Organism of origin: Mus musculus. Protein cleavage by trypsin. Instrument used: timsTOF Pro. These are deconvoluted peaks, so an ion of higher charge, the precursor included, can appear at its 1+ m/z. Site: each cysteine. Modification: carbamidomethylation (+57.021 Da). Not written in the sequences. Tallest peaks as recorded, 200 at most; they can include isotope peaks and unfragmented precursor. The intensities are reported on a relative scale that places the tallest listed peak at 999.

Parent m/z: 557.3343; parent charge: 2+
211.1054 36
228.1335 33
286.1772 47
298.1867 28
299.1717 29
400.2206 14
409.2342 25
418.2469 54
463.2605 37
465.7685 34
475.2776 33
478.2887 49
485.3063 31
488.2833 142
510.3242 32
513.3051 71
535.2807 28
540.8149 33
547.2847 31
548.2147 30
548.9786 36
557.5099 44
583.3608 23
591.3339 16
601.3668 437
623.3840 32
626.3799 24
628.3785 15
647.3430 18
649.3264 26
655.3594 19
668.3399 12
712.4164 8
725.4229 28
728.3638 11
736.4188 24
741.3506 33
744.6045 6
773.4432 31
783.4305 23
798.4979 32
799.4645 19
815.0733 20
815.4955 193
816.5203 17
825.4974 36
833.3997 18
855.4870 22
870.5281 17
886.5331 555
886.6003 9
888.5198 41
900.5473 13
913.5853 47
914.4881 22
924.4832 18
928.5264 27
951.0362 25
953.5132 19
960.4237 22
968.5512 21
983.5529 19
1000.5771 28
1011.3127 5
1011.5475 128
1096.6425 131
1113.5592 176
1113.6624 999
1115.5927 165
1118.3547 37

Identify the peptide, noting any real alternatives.
LNAK[+86.0368]LAELR
Confidence: 0.90

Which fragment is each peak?
1113.6624: precursor+, 886.5331: y7+, 601.3668: y5+, 815.4955: y6+, 488.2833: y4+, 513.3051: b4+, 211.1054: b2-NH3+, 228.1335: b2+, 485.3063: a4+, 299.1717: b3+, 1000.5771: y8+, 626.3799: b5+, 583.3608: y5-H2O+, 983.5529: y8-NH3+, 400.2206: y3-NH3+